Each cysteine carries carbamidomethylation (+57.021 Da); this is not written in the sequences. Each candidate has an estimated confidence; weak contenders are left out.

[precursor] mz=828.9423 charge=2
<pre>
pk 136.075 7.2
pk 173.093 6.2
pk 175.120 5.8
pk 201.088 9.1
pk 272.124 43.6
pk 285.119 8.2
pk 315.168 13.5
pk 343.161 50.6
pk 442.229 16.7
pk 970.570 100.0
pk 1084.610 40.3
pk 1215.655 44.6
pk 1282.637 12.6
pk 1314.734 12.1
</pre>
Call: AEAAVMNPSSNILALR
Confidence in the match: fairly high
Elemental formula: C70H121N21O23S
Calculated mass: 1655.8665 Da
Matched intensity: 92%
From protein: Clathrin heavy chain (CHC, B8C8U9)
Order taken from the database: A1-E2, P8-L15
Peak assignments: 173.093 a2 | 175.120 y1 | 201.088 b2 | 272.124 b3 | 315.168 a4 | 343.161 b4 | 442.229 b5 | 970.570 y9 | 1084.610 y10 | 1215.655 y11 | 1314.734 y12

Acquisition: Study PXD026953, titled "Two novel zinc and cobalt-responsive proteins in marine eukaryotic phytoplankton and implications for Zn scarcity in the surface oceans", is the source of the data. Protein digestion was performed with trypsin. For these measurements the instrument was Q Exactive.